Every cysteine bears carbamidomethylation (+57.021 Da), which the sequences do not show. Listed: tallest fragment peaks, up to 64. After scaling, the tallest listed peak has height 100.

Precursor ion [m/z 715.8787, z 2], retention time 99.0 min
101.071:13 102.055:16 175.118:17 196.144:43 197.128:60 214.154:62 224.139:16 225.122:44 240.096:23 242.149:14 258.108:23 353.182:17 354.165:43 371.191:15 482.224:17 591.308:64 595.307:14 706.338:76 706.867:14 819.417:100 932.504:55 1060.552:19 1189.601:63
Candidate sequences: {"QLEQLLDSLSER": "99%"}
PTMs: none; Calculated monoisotopic mass: 1429.7413 Da; Precursor mass error: +1.1 ppm; Backbone bonds with an ion: 7 of 11; Neutral mass: 1429.743 Da
Identified fragments:
  819.417 y7+
  706.338 y6+
  591.308 y5+
  1189.601 y10+
  214.154 a2+
  932.504 y8+
  225.122 b2-NH3+
  354.165 b3-NH3+
  258.108 int. EQ
  240.096 int. EQ-H2O
  1060.552 y9+
  482.224 b4-NH3+
  175.118 y1+
  353.182 b3-H2O+
  224.139 b2-H2O+
  102.055 imm. E
  371.191 b3+
  595.307 y10++
  242.149 b2+
  706.867 prec-H2O++
  101.071 a1+

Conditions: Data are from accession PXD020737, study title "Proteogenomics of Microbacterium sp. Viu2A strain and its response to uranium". Taxon: Microbacterium sp. Proteins separated briefly by SDS-PAGE, excised as polyacrylamide bands, trypsin-digested; peptides analysed by nanoLC-MS/MS on a Q Exactive HF with a 180-min gradient. Conditions of this sample: strain: Viu2A. The protein sample was treated with trypsin for digestion. These spectra were measured on Q Exactive HF.